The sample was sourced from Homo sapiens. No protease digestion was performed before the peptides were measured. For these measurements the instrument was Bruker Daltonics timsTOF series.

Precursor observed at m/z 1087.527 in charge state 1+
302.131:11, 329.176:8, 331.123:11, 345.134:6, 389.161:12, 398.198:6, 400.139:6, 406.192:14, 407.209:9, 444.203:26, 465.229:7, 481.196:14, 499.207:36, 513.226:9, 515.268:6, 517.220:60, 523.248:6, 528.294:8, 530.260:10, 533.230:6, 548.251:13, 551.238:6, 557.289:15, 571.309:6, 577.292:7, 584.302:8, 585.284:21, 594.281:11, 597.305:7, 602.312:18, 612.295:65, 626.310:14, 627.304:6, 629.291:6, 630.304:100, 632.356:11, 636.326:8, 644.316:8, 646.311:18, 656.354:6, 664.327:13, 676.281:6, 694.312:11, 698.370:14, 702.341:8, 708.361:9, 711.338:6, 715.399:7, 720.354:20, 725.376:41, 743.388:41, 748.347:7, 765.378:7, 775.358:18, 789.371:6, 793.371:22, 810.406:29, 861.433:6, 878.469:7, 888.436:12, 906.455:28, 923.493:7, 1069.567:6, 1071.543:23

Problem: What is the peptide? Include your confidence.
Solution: SVDSQILYY (near certain)

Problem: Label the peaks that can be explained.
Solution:
630.304  b6
612.295  b6-H2O
517.220  b5
725.376  b7-H2O
743.388  b7
499.207  b5-H2O
906.455  b8
444.203  int. DSQI
602.312  a6
888.436  b8-H2O
389.161  b4
331.123  int. DSQ
302.131  b3
329.176  int. SQI
715.399  a7
345.134  y2
571.309  y4

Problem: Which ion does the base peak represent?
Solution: The peak at m/z 630.304 is assigned to b6, which represents the first 6 residues (SVDSQI), charge 1+.